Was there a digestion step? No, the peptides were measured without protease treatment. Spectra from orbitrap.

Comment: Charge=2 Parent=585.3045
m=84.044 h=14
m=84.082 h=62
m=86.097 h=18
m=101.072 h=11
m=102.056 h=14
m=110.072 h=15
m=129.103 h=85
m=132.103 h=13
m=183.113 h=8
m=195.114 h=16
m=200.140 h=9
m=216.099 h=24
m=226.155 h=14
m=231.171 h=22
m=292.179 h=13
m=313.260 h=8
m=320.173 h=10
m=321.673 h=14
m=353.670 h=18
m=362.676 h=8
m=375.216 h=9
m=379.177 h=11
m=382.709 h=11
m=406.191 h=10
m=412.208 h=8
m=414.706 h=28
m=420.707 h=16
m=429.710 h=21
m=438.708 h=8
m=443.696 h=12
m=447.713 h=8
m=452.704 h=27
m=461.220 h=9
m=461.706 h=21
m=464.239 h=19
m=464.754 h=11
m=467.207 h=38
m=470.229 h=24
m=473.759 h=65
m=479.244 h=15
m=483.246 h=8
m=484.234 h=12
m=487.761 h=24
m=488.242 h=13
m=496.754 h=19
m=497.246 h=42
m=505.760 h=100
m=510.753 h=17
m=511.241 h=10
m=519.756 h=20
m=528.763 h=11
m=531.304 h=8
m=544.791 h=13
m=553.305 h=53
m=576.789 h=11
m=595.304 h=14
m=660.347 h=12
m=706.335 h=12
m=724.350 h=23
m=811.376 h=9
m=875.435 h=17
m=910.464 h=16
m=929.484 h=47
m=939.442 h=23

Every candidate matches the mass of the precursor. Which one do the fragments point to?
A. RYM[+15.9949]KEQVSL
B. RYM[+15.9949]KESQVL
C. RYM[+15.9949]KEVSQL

B (RYM[+15.9949]KESQVL). Matching b and y ions: 7 for A, 12 for B and 8 for C.

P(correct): 0.99
Matched peaks: 84.044 [Imm-E-18], 84.082 [Imm-K-17], 86.097 [Imm-L/I], 101.072 [Imm-Q], 102.056 [Imm-E], 132.103 [y1], 231.171 [y2], 292.179 [a2], 320.173 [b2], 353.670 [b5-18^2], 362.676 [b5^2], 406.191 [b6^2], 461.220 [b7-18^2], 461.706 [b7-17^2], 467.207 [b3], 470.229 [b7^2], 510.753 [b8-18^2], 511.241 [b8-17^2], 519.756 [b8^2], 531.304 [b4-64], 553.305 [parent-64^2], 576.789 [parent-17^2], 595.304 [b4], 660.347 [b5-64], 706.335 [b5-18], 724.350 [b5], 811.376 [b6], 875.435 [b7-64], 939.442 [b7]